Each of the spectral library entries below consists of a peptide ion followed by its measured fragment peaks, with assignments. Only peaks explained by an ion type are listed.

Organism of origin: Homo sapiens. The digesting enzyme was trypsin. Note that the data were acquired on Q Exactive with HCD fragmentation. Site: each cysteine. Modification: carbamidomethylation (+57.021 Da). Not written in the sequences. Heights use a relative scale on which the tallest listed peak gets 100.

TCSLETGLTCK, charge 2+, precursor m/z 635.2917
1) 129.10, 58.34 "y1-18"
2) 130.09, 28.72 "y1-17"
3) 133.04, 45.25 "imm C(cam)"
4) 147.11, 32.70 "y1"
5) 234.09, 39.43 "a2"
6) 262.09, 71.68 "b2"
7) 307.14, 63.91 "y2"
8) 331.11, 27.27 "b3-18"
9) 349.12, 22.54 "b3"
10) 401.21, 15.71 "internal-LETG"
11) 408.19, 74.94 "y3"
12) 578.29, 44.38 "y5"
13) 679.34, 74.81 "y6"
14) 790.37, 16.08 "y7-18"
15) 808.39, 70.44 "y7"
16) 921.47, 33.13 "y8"
17) 1008.50, 100.00 "y9"
Assignment confidence: very high, 99%

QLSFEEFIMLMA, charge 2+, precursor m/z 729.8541
1) 104.05, 100.00 "imm M"
2) 120.08, 63.28 "imm F"
3) 207.11, 6.56 "internal-SF-28"
4) 214.15, 12.43 "a2"
5) 217.14, 43.33 "internal-IM-28"
6) 221.09, 61.28 "y2"
7) 235.11, 7.87 "internal-SF"
8) 242.15, 12.61 "b2"
9) 245.13, 33.35 "internal-IM"
10) 259.09, 14.40 "internal-EE"
11) 261.16, 7.36 "internal-FI"
12) 277.12, 11.85 "internal-FE"
13) 364.15, 8.48 "internal-SFE"
14) 406.16, 15.05 "internal-FEE"
15) 459.22, 10.38 "b4-17"
16) 493.19, 11.99 "internal-SFEE"
17) 587.27, 6.21 "b5-18"
18) 588.26, 16.19 "b5-17"
19) 605.29, 14.49 "b5"
20) 716.32, 11.06 "b6-18"
21) 717.31, 23.90 "b6-17"
22) 734.32, 20.32 "b6"
23) 853.40, 8.39 "a7"
24) 863.39, 25.56 "b7-18"
25) 864.38, 17.63 "b7-17"
26) 881.40, 59.42 "b7"
27) 976.47, 18.16 "b8-18"
28) 994.48, 27.71 "b8"
29) 1107.51, 7.36 "b9-18"
30) 1108.48, 6.30 "b9-17"
Assignment confidence: very high, 99%

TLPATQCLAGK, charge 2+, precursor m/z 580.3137
1) 84.04, 12.08 "imm Q-17"
2) 84.08, 15.10 "imm K-17"
3) 86.10, 68.99 "imm L/I"
4) 101.07, 16.09 "imm Q"
5) 129.10, 27.42 "y1-18"
6) 130.09, 6.01 "y1-17"
7) 141.10, 26.32 "internal-PA-28"
8) 147.11, 15.06 "y1"
9) 157.13, 14.58 "internal-LA-28"
10) 169.10, 23.72 "internal-PA"
11) 185.13, 8.42 "internal-LA"
12) 186.12, 7.99 "y2-18"
13) 187.14, 100.00 "a2"
14) 204.13, 16.43 "y2"
15) 215.14, 19.41 "b2"
16) 270.14, 9.45 "internal-PAT"
17) 275.17, 11.77 "y3"
18) 398.20, 7.14 "internal-PATQ"
19) 464.24, 16.31 "y9-18^2+"
20) 473.24, 50.44 "y9^2+"
21) 548.29, 11.82 "y5"
22) 558.23, 6.08 "internal-PATQC"
23) 676.34, 9.39 "y6"
24) 777.39, 31.03 "y7"
25) 848.43, 28.76 "y8"
26) 945.48, 34.99 "y9"
Assignment confidence: very high, 99%

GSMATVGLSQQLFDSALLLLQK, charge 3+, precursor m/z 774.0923
1) 257.16, 31.58 "y2-18"
2) 258.09, 44.61 "b3-18"
3) 258.14, 50.90 "y2-17"
4) 270.18, 99.10 "internal-VGL"
5) 272.16, 38.64 "internal-ATV"
6) 275.17, 54.19 "y2"
7) 276.10, 25.83 "b3"
8) 344.15, 31.04 "internal-SQQ"
9) 388.25, 85.89 "y3"
10) 430.17, 30.66 "b5-18"
11) 457.24, 20.83 "internal-LSQQ"
12) 501.34, 78.99 "y4"
13) 529.24, 45.94 "b6-18"
14) 547.26, 23.90 "b6"
15) 614.42, 48.38 "y5"
16) 727.51, 44.79 "y6"
17) 798.55, 33.61 "y7"
18) 885.57, 43.55 "y8"
19) 1000.61, 100.00 "y9"
20) 1147.66, 96.39 "y10"
21) 1260.74, 35.32 "y11"
Assignment confidence: very high, 99%